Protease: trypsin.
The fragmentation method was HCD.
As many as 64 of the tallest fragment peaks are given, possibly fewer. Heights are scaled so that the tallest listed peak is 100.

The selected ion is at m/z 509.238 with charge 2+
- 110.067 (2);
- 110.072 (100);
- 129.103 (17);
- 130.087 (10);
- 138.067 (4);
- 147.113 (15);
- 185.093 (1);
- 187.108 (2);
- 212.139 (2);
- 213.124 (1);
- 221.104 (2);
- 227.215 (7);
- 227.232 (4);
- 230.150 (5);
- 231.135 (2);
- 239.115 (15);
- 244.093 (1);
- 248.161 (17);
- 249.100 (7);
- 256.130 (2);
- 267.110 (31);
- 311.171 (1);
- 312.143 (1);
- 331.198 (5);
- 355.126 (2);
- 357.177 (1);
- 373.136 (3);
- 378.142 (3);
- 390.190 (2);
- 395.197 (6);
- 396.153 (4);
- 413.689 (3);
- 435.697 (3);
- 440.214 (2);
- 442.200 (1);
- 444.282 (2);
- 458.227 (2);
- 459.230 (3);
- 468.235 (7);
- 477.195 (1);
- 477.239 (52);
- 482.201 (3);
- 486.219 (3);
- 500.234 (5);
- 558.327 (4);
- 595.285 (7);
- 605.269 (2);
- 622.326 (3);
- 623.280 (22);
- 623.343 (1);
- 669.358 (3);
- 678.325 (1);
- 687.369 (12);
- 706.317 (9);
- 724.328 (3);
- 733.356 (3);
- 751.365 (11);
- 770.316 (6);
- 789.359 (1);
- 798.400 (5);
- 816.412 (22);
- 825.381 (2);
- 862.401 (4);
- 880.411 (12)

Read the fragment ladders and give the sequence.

The neutral mass of the precursor (m/z 509.238, 2+) is 1016.461 Da.

y series, reading in from the C-terminus, initial value water plus a proton (19.018):
y1 147.113: +128.095 = K
y2 248.161: +101.048 = T
y3 395.197: +147.036 = M(+15.99)
y5 622.326: +227.129 = perhaps A + R, or L/I + N, or Q + V (order unknown)
y6 751.365: +129.039 = E
y7 880.411: +129.046 = E
Going from the last y ion to the whole peptide (MH+): 137.06 = H

From the N-terminus, the b series, with one proton (1.007) as its origin:
b2 267.110: +266.103 = perhaps E + H (order unknown)
b3 396.153: +129.043 = E
b5 623.280: +227.127 = perhaps A + R, or L/I + N, or Q + V (order unknown)
b6 770.316: +147.036 = M(+15.99)
Going from the last b ion to the whole peptide (MH+ minus water): 229.14 = perhaps K + T (order unknown)

Reading, N- to C-terminus: HEE{227.127}M(ox)TK (unresolved stretches are given as masses).

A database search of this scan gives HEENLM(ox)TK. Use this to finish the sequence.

227.127: NL, 227.127 by calculation
Peptide mass: 1016.460 Da (calculated).

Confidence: 99%
Fragment matches: 147.113 [y1]; 248.161 [y2]; 395.197 [y3]; 622.326 [y5]; 751.365 [y6]; 880.411 [y7]; 267.110 [b2]; 396.153 [b3]; 623.280 [b5]; 312.143 [b5²⁺]; 770.316 [b6]; 129.103 [y1-H2O]; 130.087 [y1-NH3]; 230.150 [y2-H2O]; 231.135 [y2-NH3]; 331.198 [y3-CH4SO]; 444.282 [y4-CH4SO]; 558.327 [y5-CH4SO]; 687.369 [y6-CH4SO]; 733.356 [y6-H2O]; 816.412 [y7-CH4SO]; 862.401 [y7-H2O]; 249.100 [b2-H2O]; 378.142 [b3-H2O]; 605.269 [b5-H2O]; 706.317 [b6-CH4SO]; 239.115 [a2]; 595.285 [a5]; 477.239 [parent-CH4SO²⁺]; 500.234 [parent-H2O²⁺]; 244.093 [int EN]; 355.126 [int EEN-H2O]; 357.177 [int ENL]; 373.136 [int EEN]; 486.219 [int EENL]; 110.072 [imm(H)]